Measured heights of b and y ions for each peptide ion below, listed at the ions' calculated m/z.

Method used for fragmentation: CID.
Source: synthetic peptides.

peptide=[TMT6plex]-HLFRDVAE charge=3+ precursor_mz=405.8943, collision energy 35
148.060	15	y1
184.118	1	b1^2
219.098	4	y2
314.194	2	b3^2
318.166	3	y3
367.229	14	b1
368.685	3	y6^2
392.245	5	b4^2
425.227	4	y7^2
449.758	12	b5^2
480.313	3	b2
499.293	38	b6^2
534.811	100	b7^2
589.294	3	y5
736.362	3	y6

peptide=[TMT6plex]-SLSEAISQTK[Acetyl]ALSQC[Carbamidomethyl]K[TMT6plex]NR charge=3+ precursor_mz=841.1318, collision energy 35
289.162	9	y2
317.202	15	b1
323.714	3	y3^2
403.729	5	y4^2
430.286	14	b2
467.758	5	y5^2
511.274	16	y6^2
517.318	21	b3
567.816	24	y7^2
603.335	20	y8^2
646.361	47	b4
658.867	9	b10^2
688.388	30	y9^2
694.385	17	b11^2
717.398	100	b5
738.911	25	y10^2
750.927	8	b12^2
794.443	27	b13^2
802.941	32	y11^2
806.450	32	y4
830.482	64	b6
846.457	12	y12^2
858.472	6	b14^2
902.999	19	y13^2
917.514	36	b7
934.509	19	y5
938.517	58	y14^2
1003.039	22	y15^2
1021.541	42	y6
1045.573	20	b8
1046.555	87	y16^2
1103.097	28	y17^2
1117.117	9	b16^2
1134.625	27	y7
1146.620	80	b9
1174.138	58	b17^2
1205.662	34	y8
1316.726	9	b10
1375.768	9	y9
1387.763	11	b11
1476.815	5	y10
1500.847	7	b12
1587.879	2	b13
1691.906	6	y12
1715.938	1	b14

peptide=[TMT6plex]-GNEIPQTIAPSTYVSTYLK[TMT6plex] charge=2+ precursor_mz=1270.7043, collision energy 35
376.276	6	y1
401.235	10	b2
489.360	7	y2
530.277	82	b3
643.361	100	b4
645.861	4	y9^2
652.423	9	y3
740.414	3	b5
753.471	7	y4
840.503	22	y5
868.473	12	b6
939.571	10	y6
949.527	3	y15^2
969.520	21	b7
1082.604	38	b8
1102.635	10	y7
1153.641	60	b9
1203.682	6	y8
1290.714	4	y9
1337.726	2	b11
1387.767	84	y10
1438.774	2	b12
1458.804	64	y11
1571.888	11	y12
1601.837	3	b13
1672.936	10	y13
1700.906	5	b14
1787.938	2	b15
1800.995	2	y14
1888.985	1	b16
1898.047	68	y15

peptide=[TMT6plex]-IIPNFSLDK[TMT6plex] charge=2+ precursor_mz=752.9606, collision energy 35
343.254	84	b1
376.276	70	y1
456.338	100	b2
491.303	11	y2
525.295	6	y7^2
553.391	1	b3
581.837	2	y8^2
604.387	6	y3
667.434	5	b4
691.419	14	y4
814.502	4	b5
838.487	7	y5
901.534	3	b6
952.530	4	y6
1014.619	2	b7
1049.583	81	y7
1129.646	17	b8
1162.667	11	y8

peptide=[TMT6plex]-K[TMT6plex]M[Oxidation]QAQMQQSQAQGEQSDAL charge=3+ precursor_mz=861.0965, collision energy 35
431.765	1	b3^2
467.283	6	b4^2
531.312	12	b5^2
533.257	4	y5
587.428	2	b1
596.833	13	b6^2
660.862	23	b7^2
662.299	2	y6
719.321	12	y7
724.891	40	b8^2
734.464	1	b2
768.407	18	b9^2
832.437	66	b10^2
847.379	9	y8
867.955	17	b11^2
918.416	15	y9
931.984	100	b12^2
933.559	2	b4
960.495	11	b13^2
1025.016	49	b14^2
1046.475	4	y10
1061.618	1	b5
1089.046	31	b15^2
1132.562	11	b16^2
1133.507	11	y11
1190.075	5	b17^2
1225.594	4	b18^2
1261.566	2	y12
1389.624	3	y13

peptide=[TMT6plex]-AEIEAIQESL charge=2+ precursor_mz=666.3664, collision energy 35
219.134	6	y2
301.207	4	b1
348.177	11	y3
430.250	11	b2
476.235	47	y4
543.334	43	b3
589.319	9	y5
672.377	6	b4
743.414	15	b5
789.399	4	y7
856.498	100	b6
902.483	4	y8
984.556	30	b7
1031.526	2	y9
1113.599	21	b8

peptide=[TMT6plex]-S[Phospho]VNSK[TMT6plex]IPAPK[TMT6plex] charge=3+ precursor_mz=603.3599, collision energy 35
376.276	8	y1
377.755	2	y5^2
397.169	3	b1
473.328	23	y2
527.789	6	b5^2
544.366	8	y3
556.384	6	y6^2
584.331	100	b6^2
610.280	2	b3
632.857	1	b7^2
641.418	61	y4
656.921	6	y8^2
668.376	6	b8^2
706.456	10	y9^2
754.502	5	y5

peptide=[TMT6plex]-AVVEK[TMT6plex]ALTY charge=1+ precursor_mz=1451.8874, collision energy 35
499.344	4	b3
628.387	10	b4
824.508	17	y5
953.551	11	y6
985.645	67	b5
1052.619	10	y7
1056.682	89	b6
1151.687	10	y8
1169.766	100	b7
1270.813	68	b8

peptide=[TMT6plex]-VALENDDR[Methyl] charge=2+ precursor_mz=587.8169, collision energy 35
189.135	21	y1
304.162	63	y2
329.239	10	b1
400.276	8	b2
513.360	9	b3
533.231	7	y4
642.402	14	b4
662.274	3	y5
756.445	4	b5
775.358	5	y6
846.395	16	y7
871.472	100	b6
986.499	30	b7

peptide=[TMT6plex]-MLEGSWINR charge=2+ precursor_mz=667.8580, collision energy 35
289.162	4	y2
361.211	47	b1
402.246	4	y3
474.295	33	b2
588.325	9	y4
603.337	82	b3
660.359	45	b4
675.357	5	y5
732.379	100	y6
747.391	48	b5
861.421	47	y7
933.470	59	b6
974.505	72	y8
1046.554	41	b7
1160.597	38	b8

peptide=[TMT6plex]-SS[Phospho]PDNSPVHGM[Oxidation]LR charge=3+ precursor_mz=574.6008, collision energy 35
175.119	6	y1
246.634	4	y4^2
288.203	7	y2
315.163	21	y5^2
317.202	3	b1
364.697	3	y6^2
413.224	31	y7^2
435.238	6	y3
456.740	13	y8^2
484.201	25	b2
492.260	32	y4
513.761	50	y9^2
581.253	2	b3
615.771	11	b9^2
619.801	100	y11^2
629.319	29	y5
644.282	6	b10^2
696.280	44	b4
703.300	6	y12^2
717.800	6	b11^2
728.387	10	y6
774.342	9	b12^2
810.323	13	b5
825.440	19	y7
897.355	9	b6
912.472	2	y8
994.408	2	b7
1093.476	6	b8

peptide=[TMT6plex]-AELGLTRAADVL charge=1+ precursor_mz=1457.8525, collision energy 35
543.334	1	b3
600.355	2	b4
713.440	2	b5
814.487	1	b6
915.526	1	y9
970.588	3	b7
1028.610	9	y10
1041.625	1	b8
1112.662	2	b9
1227.689	100	b10
1326.758	6	b11